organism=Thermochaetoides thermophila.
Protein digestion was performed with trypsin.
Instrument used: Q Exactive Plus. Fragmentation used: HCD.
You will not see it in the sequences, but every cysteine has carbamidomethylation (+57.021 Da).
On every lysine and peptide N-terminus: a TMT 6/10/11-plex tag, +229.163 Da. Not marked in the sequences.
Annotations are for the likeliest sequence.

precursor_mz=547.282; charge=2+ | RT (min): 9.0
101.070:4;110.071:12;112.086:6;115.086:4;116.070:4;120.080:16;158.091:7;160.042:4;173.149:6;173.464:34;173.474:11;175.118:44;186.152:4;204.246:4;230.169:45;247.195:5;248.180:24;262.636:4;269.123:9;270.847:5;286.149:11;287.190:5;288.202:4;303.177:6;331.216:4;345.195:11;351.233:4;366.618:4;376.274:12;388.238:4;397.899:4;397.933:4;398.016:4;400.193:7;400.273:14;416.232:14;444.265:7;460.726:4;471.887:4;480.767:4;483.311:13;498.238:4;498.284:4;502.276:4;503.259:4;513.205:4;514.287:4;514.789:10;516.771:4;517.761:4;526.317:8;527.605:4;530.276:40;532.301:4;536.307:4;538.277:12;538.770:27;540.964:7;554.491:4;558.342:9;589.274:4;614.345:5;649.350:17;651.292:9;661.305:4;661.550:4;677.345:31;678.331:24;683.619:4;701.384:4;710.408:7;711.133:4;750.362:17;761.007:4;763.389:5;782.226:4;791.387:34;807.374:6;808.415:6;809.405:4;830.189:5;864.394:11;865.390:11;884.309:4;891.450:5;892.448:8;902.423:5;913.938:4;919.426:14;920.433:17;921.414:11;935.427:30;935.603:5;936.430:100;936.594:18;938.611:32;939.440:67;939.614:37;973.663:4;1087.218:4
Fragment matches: 175.118 y1 +R | 303.177 y2 +Q | 678.331 y5 +NFN | 807.374 y6 +E | 287.190 b1 +G | 416.232 b2 +E | 530.276 b3 +N | 677.345 b4 +F | 791.387 b5 +N | 158.091 y1-NH3 | 286.149 y2-NH3 | 400.193 y3-NH3 | 661.305 y5-NH3 | 902.423 b6-NH3 | 388.238 a2 | 502.276 a3 | 649.350 a4 | 763.389 a5 | 538.277 p-H2O(2+) | 538.770 p-NH3(2+) | 101.070 imm(Q) | 112.086 imm(R-NH3) | 120.080 imm(F) | 230.169 intact tag
Top hit: GENFNQR (confident, 98%)
Modifications: only the fixed ones | Calculated mass: 1092.5515 Da | Cleavages seen: 6 of 6 | Residues the ladder does not order: none